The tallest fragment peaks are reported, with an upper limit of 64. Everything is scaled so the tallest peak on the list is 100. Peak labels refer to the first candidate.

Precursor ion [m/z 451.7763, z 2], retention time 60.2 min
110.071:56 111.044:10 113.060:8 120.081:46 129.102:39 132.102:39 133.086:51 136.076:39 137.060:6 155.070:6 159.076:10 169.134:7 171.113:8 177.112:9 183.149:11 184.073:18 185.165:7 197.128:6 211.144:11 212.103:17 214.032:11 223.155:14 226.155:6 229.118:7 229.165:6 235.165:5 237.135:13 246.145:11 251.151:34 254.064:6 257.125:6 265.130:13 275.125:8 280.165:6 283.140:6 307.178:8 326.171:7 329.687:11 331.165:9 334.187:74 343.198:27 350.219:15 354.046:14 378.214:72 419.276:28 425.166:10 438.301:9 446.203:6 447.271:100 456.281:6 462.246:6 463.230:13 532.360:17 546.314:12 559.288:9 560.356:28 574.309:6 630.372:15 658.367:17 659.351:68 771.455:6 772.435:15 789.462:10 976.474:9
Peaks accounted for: immonium H = 110.071; y1 = 132.102; a2 = 183.149; b2 = 211.144; y2-NH3 = 229.118; y2 = 246.145; y3-NH3 = 326.171; int PVH = 334.187; y3 = 343.198; int VHL = 350.219; a4 = 419.276; b4 = 447.271; y4 = 456.281; int HLPN = 462.246; a5 = 532.360; b5 = 560.356; int PVHLPN = 658.367; b7 = 771.455; y7-NH3 = 772.435; y7 = 789.462
Ranking:
1) IPVHLPNI, 0.99
Modifications: none | Elemental formula: C43H71N11O10 | Precursor mass error: -0.5 ppm | Bonds covered: 6 of 7 | Neutral mass: 901.538 Da | Order not shown by the fragments: V3-H4

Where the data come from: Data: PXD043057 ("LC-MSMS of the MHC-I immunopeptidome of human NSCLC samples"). Sample: Homo sapiens. Sample conditions: material: lung tumor tissue; clinical group: non-small cell lung carcinoma; extract: MHC class I immunoprecipitation (W6/32), eluted peptides. Measurement was carried out with no protease digestion. Instrument of acquisition: orbitrap.